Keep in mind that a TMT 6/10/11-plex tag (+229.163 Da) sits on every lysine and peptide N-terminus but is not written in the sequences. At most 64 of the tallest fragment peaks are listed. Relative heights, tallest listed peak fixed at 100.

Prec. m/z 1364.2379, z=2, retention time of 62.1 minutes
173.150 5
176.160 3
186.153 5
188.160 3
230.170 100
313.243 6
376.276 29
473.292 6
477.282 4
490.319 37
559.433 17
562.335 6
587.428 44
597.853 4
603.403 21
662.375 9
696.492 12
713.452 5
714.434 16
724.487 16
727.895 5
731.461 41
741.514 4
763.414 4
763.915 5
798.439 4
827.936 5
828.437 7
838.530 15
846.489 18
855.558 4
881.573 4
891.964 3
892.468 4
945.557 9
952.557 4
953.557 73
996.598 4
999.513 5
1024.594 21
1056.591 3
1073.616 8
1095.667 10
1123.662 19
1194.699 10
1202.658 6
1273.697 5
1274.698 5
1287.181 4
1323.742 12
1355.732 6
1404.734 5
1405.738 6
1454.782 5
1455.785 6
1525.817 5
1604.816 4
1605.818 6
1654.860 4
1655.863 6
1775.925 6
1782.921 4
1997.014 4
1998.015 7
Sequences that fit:
  KHNDAVAEMAEQVDQLNK (99%)
Elemental formula: C108[13C]12H198N29[15N]3O37S
Intensity explained: 89%
Bond coverage: 17 of 17
Residues the ladder does not order: none
Fragment assignments: 230.170: cleaved tag, 376.276: y1, 473.292: y2-NH3, 490.319: y2, 559.433: a1, 587.428: b1, 603.403: y3, 696.492: a2, 713.452: y4-H2O, 714.434: y4-NH3, 724.487: b2, 727.895: b9++, 731.461: y4, 763.414: b10++, 763.915: b10++ isotope, 827.936: b11++, 828.437: b11++ isotope, 838.530: b3, 846.489: y5, 891.964: b12++, 892.468: b12++ isotope, 945.557: y6, 953.557: b4, 996.598: a5, 1024.594: b5, 1056.591: y7-NH3, 1073.616: y7, 1095.667: a6, 1123.662: b6, 1194.699: b7, 1202.658: y8, 1273.697: y9, 1274.698: y9 isotope, 1323.742: b8, 1355.732: prec-NH3++, 1404.734: y10, 1405.738: y10 isotope, 1454.782: b9, 1455.785: b9 isotope, 1525.817: b10, 1604.816: y12, 1605.818: y12 isotope, 1654.860: b11, 1655.863: b11 isotope, 1782.921: b12, 1997.014: b14, 1998.015: b14 isotope

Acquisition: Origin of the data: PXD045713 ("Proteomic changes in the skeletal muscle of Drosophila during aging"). Material from Drosophila melanogaster was analysed. The sample: run type: fraction series; strain: w1118; material: thorax (skeletal muscle), male; mixed conditions: age 1 week and 8 weeks; fraction: 15. Protease used: trypsin. The spectra come from Orbitrap Fusion, and fragmentation was by HCD.